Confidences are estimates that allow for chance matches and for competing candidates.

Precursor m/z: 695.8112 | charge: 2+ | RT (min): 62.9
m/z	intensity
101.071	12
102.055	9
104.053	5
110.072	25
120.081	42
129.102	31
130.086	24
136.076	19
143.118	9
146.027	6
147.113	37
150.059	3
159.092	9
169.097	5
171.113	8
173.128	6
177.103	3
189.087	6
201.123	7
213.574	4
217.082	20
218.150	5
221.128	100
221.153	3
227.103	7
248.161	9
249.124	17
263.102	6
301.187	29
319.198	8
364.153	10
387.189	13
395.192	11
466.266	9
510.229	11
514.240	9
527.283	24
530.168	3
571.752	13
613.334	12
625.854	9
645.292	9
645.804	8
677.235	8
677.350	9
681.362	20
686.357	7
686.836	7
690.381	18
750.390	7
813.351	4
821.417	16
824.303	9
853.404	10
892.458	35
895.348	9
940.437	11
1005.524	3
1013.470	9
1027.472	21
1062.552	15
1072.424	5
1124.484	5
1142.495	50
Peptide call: TFDSSCHFFATK
Reliability: very strong
Not ruled out: none close
Theoretical neutral mass: 1389.6023 Da; Precursor mass error: +4.0 ppm; Intensity explained: 56%; Bonds covered: 11 of 11; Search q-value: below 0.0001; Protein: SPARC (Sparc, P07214); Location: 117-128; Precursor neutral mass: 1389.608 Da; Residues the ladder does not order: none
Explained peaks:
  110.072 immonium H
  120.081 immonium F
  129.102 y1-H2O
  130.086 y1-NH3
  147.113 y1
  221.128 a2
  248.161 y2
  249.124 b2
  263.102 FD internal
  301.187 y3-H2O
  319.198 y3
  364.153 b3
  466.266 y4
  514.240 y9 2+
  571.752 y10 2+
  613.334 y5
  645.292 y11 2+
  750.390 y6
  853.404 y7
  940.437 y8
  1027.472 y9
  1072.424 b9
  1124.484 y10-H2O
  1142.495 y10
Probable second peptide in the scan: SEIGIAMGSGTAVAK, 2+, precursor 696.37. Ions: b2 217.082, y2 218.150, b4 387.189, y8 690.381, y9 821.417, y10 892.458

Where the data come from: The sample was sourced from Mus musculus. Sample conditions: strain: C57BL/10J; extract: SDS lysate, MED FASP LysC and trypsin digest. Enzymatic digestion was performed using trypsin. Data were collected with HCD fragmentation on Q Exactive HF.